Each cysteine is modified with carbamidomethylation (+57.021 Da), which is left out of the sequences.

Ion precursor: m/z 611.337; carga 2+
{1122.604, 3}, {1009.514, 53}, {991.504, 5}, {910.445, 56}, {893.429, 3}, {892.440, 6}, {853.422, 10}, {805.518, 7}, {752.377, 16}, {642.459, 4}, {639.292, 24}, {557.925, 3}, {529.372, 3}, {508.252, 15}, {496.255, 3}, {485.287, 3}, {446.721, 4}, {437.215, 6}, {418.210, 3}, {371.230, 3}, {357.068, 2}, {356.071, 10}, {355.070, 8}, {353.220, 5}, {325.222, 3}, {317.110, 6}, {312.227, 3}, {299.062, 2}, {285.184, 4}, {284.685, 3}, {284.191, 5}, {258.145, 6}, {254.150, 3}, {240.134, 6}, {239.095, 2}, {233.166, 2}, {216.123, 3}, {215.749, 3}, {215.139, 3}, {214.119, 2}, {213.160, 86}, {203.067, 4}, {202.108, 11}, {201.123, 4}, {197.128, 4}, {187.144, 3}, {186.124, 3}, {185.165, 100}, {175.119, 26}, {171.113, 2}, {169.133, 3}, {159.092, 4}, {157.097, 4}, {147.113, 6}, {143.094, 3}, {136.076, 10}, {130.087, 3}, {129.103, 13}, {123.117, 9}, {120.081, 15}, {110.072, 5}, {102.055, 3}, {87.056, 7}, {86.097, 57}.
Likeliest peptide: VLVGTLMAFDR
P(correct): 99%
PTMs: none
Molecular formula: C55H92N14O15S
Calculated mass: 1220.6587 Da
Cleavages seen: 9 of 10
Precursor neutral mass: 1220.659 Da
Stretches of unproven order: F9-D10
Peaks accounted for: 86.10 imm. L/I, 120.08 imm. F, 129.10 internal VG-CO, 157.10 internal VG, 175.12 y_1, 185.17 a_2, 187.14 internal TL-CO, 197.13 internal TL-H2O, 213.16 b_2, 215.14 internal TL, 240.13 internal VGT-H2O, 258.15 internal VGT, 312.23 b_3, 371.23 internal LVGT, 418.21 y_7-H2O 2+, 437.22 y_3, 446.72 y_8-H2O 2+, 496.26 y_9-H2O 2+, 508.25 y_4, 639.29 y_5, 752.38 y_6, 853.42 y_7, 892.44 y_8-H2O, 910.45 y_8, 991.50 y_9-H2O, 1009.51 y_9, 1122.60 y_10
Likely interfering peptide: SDNVYLGLLVK, charge 2, m/z 610.85; its peaks: 147.11 y_1, 203.07 b_2, 317.11 b_3, 529.37 y_5, 642.46 y_6, 805.52 y_7

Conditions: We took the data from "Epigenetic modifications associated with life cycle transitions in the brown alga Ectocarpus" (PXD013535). The sample was taken from Ectocarpus siliculosus. Conditions of this sample: strain: Ec32; material: histones from isolated nuclei; extract: acid-extracted histones, SDS-PAGE gel band, protease digest. Digestion of the proteins employed trypsin. The measurements used Q Exactive HF-X as the mass spectrometer and HCD for fragmentation.